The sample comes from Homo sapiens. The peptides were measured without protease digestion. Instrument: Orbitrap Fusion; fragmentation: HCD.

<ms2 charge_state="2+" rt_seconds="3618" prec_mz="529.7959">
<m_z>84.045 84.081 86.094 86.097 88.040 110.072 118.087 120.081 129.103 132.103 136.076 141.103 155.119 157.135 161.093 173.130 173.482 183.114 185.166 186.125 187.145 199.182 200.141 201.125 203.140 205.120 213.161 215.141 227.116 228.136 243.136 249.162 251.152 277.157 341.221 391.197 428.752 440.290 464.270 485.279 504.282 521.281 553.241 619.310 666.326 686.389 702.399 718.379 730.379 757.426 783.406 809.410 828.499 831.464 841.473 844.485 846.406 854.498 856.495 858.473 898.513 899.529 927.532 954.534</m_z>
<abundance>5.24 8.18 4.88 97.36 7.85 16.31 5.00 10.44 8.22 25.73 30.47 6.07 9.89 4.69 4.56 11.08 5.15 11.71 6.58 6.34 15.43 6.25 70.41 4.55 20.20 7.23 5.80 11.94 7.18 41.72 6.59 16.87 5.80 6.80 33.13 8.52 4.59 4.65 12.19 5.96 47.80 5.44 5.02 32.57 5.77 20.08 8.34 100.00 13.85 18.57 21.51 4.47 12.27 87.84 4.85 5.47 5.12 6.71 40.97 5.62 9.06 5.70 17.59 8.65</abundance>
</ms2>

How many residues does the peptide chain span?
Length: 9 residues.

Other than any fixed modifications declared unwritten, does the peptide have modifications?
None to report.

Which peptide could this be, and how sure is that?
NLIVDSREL
Conf.: secure, 99%

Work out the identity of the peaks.
E-H2O immonium 84.045; L/I immonium 86.097; D immonium 88.040; y1 132.103; int IV-CO 185.166; a2 200.141; int IV 213.161; b2 228.136; y2-H2O 243.136; b3 341.221; b4 440.290; y4 504.282; p-NH3++ 521.281; y5 619.310; y6 718.379; y7 831.464

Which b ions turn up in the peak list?
b2, b3 and b4.

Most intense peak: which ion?
m/z 718.379, ion y6, the last 6 residues (VDSREL), charge 1+.